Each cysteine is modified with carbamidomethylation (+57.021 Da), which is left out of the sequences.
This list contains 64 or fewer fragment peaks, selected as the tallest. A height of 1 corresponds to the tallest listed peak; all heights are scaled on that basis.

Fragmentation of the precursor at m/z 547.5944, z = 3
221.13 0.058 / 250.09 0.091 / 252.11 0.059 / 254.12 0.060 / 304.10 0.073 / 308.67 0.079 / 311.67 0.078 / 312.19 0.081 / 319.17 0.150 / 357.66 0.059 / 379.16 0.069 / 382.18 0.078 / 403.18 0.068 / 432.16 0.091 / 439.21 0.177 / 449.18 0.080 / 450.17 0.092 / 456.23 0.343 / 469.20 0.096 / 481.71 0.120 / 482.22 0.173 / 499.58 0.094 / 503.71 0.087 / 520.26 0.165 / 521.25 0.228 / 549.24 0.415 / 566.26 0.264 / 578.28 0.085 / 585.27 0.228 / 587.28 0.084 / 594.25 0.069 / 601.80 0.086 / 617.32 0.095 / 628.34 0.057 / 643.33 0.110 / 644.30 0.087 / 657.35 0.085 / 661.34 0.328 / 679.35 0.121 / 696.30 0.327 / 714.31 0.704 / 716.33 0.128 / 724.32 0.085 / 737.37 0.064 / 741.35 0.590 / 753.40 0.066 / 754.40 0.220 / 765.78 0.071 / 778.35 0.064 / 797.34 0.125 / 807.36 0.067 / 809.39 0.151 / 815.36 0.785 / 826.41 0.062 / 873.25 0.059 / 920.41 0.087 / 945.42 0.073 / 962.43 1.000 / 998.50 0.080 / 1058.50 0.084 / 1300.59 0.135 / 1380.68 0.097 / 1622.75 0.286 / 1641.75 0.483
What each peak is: 319.17 y3 +GSR, 456.23 y4 +H, 585.27 y5 +E, 714.31 y6 +E, 357.66 y6 2+, 815.36 y7 +T, 962.43 y8 +F, 481.71 y8 2+, 566.26 b5, 679.35 b6 +L, 826.41 b7 +F, 439.21 y4-NH3, 696.30 y6-H2O, 797.34 y7-H2O, 1058.50 y9-NH3, 449.18 b4-H2O, 450.17 b4-NH3, 549.24 b5-NH3, 661.34 b6-H2O, 809.39 b7-NH3
Interpretation: QHSNVLFTEEHGSR
Posterior probability: 0.90
Formula: C69H105N23O24 | Share of listed intensity explained: 52% | Bond coverage: 7 of 13 | Protein match: Collagen alpha-5(VI) chain (Col6a5, A6H584) | Taxon: Mus musculus | Neutral mass: 1639.761 Da | Order not shown by the fragments: Q1-V5, G12-R14

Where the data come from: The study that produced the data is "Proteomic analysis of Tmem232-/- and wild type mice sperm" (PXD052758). Origin (species): Mus musculus. Digestion was done with trypsin. For these measurements the instrument was timsTOF Pro. Processing: isotope clusters collapsed and converted to charge 1; other peaks left as measured.